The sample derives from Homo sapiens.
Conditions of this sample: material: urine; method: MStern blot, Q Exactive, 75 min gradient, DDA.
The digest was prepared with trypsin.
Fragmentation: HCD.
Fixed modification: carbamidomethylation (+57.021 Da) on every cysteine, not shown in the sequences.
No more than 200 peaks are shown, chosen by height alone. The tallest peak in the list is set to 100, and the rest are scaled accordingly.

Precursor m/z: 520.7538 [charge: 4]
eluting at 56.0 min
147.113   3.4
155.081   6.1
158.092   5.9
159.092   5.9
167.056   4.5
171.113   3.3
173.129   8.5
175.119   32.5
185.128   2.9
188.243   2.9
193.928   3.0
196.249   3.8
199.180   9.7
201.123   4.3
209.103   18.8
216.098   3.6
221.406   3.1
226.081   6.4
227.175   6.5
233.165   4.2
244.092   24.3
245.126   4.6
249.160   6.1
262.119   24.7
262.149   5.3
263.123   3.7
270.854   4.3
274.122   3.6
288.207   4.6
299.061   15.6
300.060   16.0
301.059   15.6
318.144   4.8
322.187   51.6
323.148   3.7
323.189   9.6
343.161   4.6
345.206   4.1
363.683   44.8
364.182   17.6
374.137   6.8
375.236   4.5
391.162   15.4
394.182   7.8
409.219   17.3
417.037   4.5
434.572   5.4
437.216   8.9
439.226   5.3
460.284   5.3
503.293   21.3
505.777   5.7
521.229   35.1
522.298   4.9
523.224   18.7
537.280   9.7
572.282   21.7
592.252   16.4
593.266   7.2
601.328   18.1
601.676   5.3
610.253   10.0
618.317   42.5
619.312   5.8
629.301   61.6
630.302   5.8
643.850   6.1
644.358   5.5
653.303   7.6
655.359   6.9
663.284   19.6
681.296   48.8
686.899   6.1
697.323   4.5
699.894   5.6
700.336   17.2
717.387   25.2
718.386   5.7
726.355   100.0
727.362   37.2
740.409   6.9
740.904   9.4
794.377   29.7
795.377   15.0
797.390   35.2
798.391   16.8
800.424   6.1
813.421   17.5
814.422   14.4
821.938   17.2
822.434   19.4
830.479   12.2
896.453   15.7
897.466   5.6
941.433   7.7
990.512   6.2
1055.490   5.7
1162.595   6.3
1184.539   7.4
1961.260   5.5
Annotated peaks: y1 +R (175.119) | y2 +S (262.149) | y3 +F (409.219) | y4 +Y (572.282) | y5 +G (629.301) | y6 +P (726.355) | y6++ (363.683) | y7 +A (797.390) | y8 +V (896.453) | b2 +AH (209.103) | b4 +GQ (394.182) | b5 +E (523.224) | b5++ (262.119) | b6 +S (610.253) | b7 +A (681.296) | b8 +I (794.377) | b9 +F (941.433) | b10 +N (1055.490) | b11 +E (1184.539) | y1-NH3 (158.092) | y2-NH3 (245.126) | b6-H2O (592.252) | b7-H2O (663.284) | a7 (653.303) | internal PG (155.081) | internal VA (171.113) | internal AI (185.128) | internal NE-CO (216.098) | internal NE-H2O (226.081) | internal NE (244.092) | internal PGY (318.144) | internal HGQ (323.148) | internal NEV (343.161) | internal FNE (391.162) | y6++ iso1 (364.182) | y5 iso1 (630.302) | y6 iso1 (727.362) | b8 iso1 (795.377) | y7 iso1 (798.391)
Proposed peptides: {"AHGQESAIFNEVAPGYFSR": 0.99}
Mods: none; Chemical formula: C93H134N26O29; Intensity explained: 55%; Residues the ladder does not order: A1-H2, G3-Q4